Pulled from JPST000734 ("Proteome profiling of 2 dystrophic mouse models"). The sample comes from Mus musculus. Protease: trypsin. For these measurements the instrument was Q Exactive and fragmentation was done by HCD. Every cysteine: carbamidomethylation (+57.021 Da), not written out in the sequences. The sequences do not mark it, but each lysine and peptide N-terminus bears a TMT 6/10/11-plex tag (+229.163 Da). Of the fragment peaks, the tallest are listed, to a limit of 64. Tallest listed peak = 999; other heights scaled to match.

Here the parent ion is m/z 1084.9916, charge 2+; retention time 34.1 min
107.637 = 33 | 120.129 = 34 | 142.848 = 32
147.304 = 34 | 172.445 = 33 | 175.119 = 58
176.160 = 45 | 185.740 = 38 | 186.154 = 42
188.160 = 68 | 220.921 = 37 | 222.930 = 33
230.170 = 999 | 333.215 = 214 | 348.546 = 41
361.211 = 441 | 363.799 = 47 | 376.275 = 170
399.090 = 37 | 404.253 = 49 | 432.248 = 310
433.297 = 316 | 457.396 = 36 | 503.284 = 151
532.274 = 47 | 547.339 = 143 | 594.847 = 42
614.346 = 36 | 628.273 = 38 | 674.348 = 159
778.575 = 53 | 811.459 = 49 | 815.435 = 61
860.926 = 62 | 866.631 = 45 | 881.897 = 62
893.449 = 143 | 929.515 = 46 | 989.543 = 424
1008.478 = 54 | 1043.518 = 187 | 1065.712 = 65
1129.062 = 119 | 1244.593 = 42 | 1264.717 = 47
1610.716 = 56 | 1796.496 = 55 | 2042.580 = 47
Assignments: 376.275 -> y1 +K, 433.297 -> y2 +G, 547.339 -> y3 +N, 893.449 -> y5 +CW, 1008.478 -> y6 +D, 361.211 -> b1 +M, 432.248 -> b2 +A, 503.284 -> b3 +A, 674.348 -> b5 +GN, 333.215 -> a1, 404.253 -> a2, 230.170 -> cleaved tag
Possible peptides:
- MAAGNENEDDCWNGK (confident)
Elemental formula: C83[13C]8H139N23[15N]2O32S2 | Calculated monoisotopic mass: 2167.9668 Da | Matched intensity: 59% | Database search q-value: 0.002 | From protein: Glypican-4 (Gpc4, P51655) | Protein positions: 413-427 | Organism: Mus musculus | Neutral mass: 2167.969 Da | Stretches of unproven order: G4-N5, E6-D9, C11-W12